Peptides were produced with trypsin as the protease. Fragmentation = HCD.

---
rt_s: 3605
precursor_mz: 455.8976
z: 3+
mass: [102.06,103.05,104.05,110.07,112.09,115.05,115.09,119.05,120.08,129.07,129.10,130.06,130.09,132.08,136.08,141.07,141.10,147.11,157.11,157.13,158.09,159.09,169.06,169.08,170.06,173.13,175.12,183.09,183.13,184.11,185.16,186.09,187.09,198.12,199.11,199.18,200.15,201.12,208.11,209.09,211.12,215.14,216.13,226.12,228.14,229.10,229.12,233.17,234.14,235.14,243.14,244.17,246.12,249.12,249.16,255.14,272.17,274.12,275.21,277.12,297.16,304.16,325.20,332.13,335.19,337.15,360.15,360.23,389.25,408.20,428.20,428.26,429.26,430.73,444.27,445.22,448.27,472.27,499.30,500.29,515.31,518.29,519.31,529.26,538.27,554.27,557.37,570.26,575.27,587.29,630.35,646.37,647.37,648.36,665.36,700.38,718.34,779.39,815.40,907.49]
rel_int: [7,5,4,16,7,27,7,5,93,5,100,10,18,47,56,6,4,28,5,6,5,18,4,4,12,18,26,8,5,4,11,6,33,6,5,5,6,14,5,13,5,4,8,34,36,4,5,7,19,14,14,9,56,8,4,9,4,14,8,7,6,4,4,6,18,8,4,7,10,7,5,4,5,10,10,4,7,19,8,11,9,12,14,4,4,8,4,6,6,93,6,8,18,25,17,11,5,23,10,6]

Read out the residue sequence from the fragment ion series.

For precursor m/z 455.8976 and charge 3+: neutral mass 1364.671 Da.

Series: y; read from: C-terminus; start: water plus a proton (19.018):
y1 147.11: +128.09 = K
y2 234.14: +87.03 = S
y3 335.19: +101.05 = T
y4 448.27: +113.08 = L/I
y5 519.31: +71.04 = A
y6 648.36: +129.05 = E
y7 779.39: +131.03 = M
y8 907.49: +128.10 = K
Last y -> MH+ (whole peptide): 458.19 = residues not identified by this step

b series, read from the N-terminus, beginning at a proton (1.007):
b2 274.12: +273.11 = maybe C(+57.02) + L/I, or S + W; order not shown
b(n) 587.29: +313.17 = residues not identified by this step
b(n) 718.34: +131.05 = M

Across the two ladders, b 274.12 to the complement of y 907.49: 185.08 = maybe A + N, or G + Q; order not shown

Putting the steps together: <gap 273.11><gap 185.08>KMEALTSK. This is not a full sequence. L is written for L/I.

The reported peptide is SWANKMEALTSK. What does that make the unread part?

273.11: SW, 273.111 by calculation
185.08: AN, 185.080 by calculation
Peptide mass: 1364.676 Da (calculated).

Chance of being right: 99%
Peak identities:
102.06 → Imm-E
104.05 → Imm-M
129.10 → y1-H2O
130.09 → y1-NH3
147.11 → y1
159.09 → Imm-W
216.13 → y2-H2O
234.14 → y2
246.12 → a2
274.12 → b2
332.13 → internal MEA
335.19 → y3
445.22 → internal ANKM
448.27 → y4
519.31 → y5
538.27 → y10-NH3^2
570.26 → b5-NH3
587.29 → b5
630.35 → y6-H2O
648.36 → y6
718.34 → b6
779.39 → y7
907.49 → y8